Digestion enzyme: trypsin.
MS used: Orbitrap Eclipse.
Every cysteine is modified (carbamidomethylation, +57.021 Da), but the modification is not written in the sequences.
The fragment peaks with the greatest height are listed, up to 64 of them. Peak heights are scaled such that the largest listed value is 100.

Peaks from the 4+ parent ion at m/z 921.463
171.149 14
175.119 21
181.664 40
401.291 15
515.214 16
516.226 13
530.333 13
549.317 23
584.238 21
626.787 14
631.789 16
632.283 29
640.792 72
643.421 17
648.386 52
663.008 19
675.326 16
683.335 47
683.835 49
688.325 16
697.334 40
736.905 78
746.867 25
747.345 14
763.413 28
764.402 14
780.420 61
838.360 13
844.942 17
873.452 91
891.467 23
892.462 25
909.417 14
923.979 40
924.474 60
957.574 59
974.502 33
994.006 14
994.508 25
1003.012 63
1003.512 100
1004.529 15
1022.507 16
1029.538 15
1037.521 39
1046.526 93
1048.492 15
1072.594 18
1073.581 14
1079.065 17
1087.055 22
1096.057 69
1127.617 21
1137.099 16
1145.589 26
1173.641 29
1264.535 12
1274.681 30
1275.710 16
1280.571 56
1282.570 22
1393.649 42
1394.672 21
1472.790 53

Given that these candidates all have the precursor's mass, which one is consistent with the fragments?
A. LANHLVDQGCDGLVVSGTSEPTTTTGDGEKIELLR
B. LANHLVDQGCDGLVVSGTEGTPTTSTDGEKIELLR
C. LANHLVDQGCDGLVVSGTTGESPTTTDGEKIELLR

C = LANHLVDQGCDGLVVSGTTGESPTTTDGEKIELLR. The b and y ions that match come to 21 for A, 23 for B and 28 for C.

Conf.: 99%
Identified fragments: 175.12 is y1 +R, 401.29 is y3 +LL, 530.33 is y4 +E, 643.42 is y5 +I, 957.57 is y8 +GEK, 1072.59 is y9 +D, 1173.64 is y10 +T, 1274.68 is y11 +T, 1472.79 is y13 +PT, 736.91 is y13 2+, 780.42 is y14 2+ +S, 844.94 is y15 2+ +E, 873.45 is y16 2+ +G, 923.98 is y17 2+ +T, 974.50 is y18 2+ +T, 1003.01 is y19 2+ +G, 1046.53 is y20 2+ +S, 1096.06 is y21 2+ +V, 1145.59 is y22 2+ +V, 549.32 is b5, 648.39 is b6 +V, 763.41 is b7 +D, 891.47 is b8 +Q, 1280.57 is b12, 640.79 is b12 2+, 1393.65 is b13 +L, 697.33 is b13 2+, 746.87 is b14 2+ +V, 994.01 is y19-H2O 2+, 994.51 is y19-NH3 2+, 1037.52 is y20-H2O 2+, 1087.06 is y21-H2O 2+, 1137.10 is y22-NH3 2+, 631.79 is b12-H2O 2+, 632.28 is b12-NH3 2+, 688.33 is b13-H2O 2+, 924.47 is y17 2+ iso1, 1003.51 is y19 2+ iso1